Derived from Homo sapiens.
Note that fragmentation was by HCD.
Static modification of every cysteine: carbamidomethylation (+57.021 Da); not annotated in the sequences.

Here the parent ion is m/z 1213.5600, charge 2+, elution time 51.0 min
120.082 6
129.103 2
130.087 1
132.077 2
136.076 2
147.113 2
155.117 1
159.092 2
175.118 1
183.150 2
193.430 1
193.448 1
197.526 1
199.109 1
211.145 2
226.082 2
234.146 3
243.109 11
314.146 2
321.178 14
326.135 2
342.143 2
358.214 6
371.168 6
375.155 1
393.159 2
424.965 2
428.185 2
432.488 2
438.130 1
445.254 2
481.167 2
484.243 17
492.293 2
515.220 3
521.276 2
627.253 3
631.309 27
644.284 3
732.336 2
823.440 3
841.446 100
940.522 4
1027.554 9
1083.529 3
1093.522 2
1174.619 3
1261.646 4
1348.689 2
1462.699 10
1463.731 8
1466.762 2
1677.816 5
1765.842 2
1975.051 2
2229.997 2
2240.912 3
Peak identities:
y(1) +K: 147.113
y(2) +S: 234.146
y(3) +S: 321.178
y(4) +Y: 484.243
y(5) +F: 631.309
y(7) +PI: 841.446
y(8) +V: 940.522
y(9) +S: 1027.554
y(10) +F: 1174.619
y(11) +S: 1261.646
y(12) +S: 1348.689
y(14) +GG: 1462.699
y(16) +SQ: 1677.816
b(2) +NQ: 243.109
b(3) +Q: 371.168
b(4) +G: 428.185
b(5) +S: 515.220
y(1)-H2O: 129.103
y(1)-NH3: 130.087
y(7)-H2O: 823.440
y(21)-H2O^2: 1083.529
b(2)-NH3: 226.082
b(6)-H2O: 644.284
int PI-CO: 183.150
int PI: 211.145
int QQG: 314.146
int PIF: 358.214
int PIFY: 521.276
immonium F: 120.082
immonium Y: 136.076
First choice: NQQGSFSSQGGSSFSVPIFYSSK
Confidence in the match: 0.90
Mods: none; Elemental formula: C107H156N28O37; Monoisotopic mass: 2425.1186 Da; Bonds covered: 17 of 22; Source protein: Complement component C6 (C6, P13671); Position in protein: 266-288; Protein's organism: Homo sapiens; Order not fixed by the main ion series: N1-Q2, F6-S7, S8-Q9, P17-I18